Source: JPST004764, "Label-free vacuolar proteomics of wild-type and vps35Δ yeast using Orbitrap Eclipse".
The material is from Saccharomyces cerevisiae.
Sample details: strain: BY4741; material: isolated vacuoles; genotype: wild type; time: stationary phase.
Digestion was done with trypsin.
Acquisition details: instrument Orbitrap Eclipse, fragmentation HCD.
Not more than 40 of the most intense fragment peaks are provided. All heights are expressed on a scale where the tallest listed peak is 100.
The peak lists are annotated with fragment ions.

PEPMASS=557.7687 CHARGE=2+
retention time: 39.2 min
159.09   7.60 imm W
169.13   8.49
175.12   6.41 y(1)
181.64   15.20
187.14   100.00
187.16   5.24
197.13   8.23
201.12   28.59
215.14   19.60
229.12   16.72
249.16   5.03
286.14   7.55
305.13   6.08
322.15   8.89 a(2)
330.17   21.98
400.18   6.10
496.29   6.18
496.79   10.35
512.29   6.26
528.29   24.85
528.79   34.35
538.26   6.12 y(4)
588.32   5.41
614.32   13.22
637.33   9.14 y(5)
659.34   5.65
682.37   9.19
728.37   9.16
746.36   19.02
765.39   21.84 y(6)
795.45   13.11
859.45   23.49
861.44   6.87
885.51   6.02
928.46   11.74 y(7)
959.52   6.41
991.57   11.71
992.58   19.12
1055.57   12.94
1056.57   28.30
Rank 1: WYQVSFER - good
PTMs: none
Mass error: -1.3 ppm
Backbone bonds with an ion: 5 of 7
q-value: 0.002
Protein match: Alpha-mannosidase (AMS1, P22855)
Position in protein: 58-65
Cleavage: one end was not made by the enzyme
Stretches of unproven order: S5-E7